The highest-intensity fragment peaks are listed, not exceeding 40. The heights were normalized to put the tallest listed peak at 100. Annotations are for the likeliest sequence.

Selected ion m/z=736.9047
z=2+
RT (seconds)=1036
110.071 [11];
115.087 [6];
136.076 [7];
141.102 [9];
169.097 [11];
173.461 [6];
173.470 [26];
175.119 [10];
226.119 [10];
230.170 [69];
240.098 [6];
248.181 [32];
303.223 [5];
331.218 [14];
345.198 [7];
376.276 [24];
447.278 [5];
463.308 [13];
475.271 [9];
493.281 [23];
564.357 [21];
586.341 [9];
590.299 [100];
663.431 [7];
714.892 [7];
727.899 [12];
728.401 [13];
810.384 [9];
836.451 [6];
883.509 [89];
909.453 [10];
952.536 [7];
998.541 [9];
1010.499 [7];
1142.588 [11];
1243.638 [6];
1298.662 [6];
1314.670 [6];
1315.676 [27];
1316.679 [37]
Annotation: 136.076 immonium Y, 230.170 tag ion, 303.223 a1, 331.218 b1, 376.276 y1, 447.278 a3, 463.308 y2, 475.271 b3, 564.357 y3, 590.299 b4, 663.431 y4, 727.899 parent-H2O++, 728.401 parent-H2O++ M+1, 810.384 b6, 883.509 y6, 909.453 b7, 998.541 y7, 1010.499 b8, 1142.588 y9
Rank 1: [+229.1629]-TGSN[+0.9840]GYVTSK[+229.1629]
Confidence in the match: high, 99%
Competing matches: none
Mods: a TMT 6/10/11-plex tag on the N-terminus, deamidation on N4 and a TMT 6/10/11-plex tag on K10
Chemical formula: C58[13C]8H107N13[15N]2O22
Monoisotopic mass: 1471.7924 Da
Error: +1.6 ppm
Share of listed intensity explained: 62%
Bond coverage: 7 of 9
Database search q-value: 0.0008
Organism: Chaetomium thermophilum
Neutral mass: 1471.795 Da

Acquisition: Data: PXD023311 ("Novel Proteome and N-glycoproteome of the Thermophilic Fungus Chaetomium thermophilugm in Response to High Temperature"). The sample material stems from Thermochaetoides thermophila. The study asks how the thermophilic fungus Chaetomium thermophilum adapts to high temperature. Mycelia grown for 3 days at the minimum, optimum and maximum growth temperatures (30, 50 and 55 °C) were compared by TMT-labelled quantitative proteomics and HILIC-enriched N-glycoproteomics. Experimental condition: strain: CGMCC 3.17990; material: mycelium; medium: CCM medium; time: 3 days growth; temperature: 30, 50 and 55 °C mixed in one TMT set; fraction: 2. The enzyme used for digestion was trypsin. The measurements used Q Exactive Plus as the mass spectrometer and HCD for fragmentation.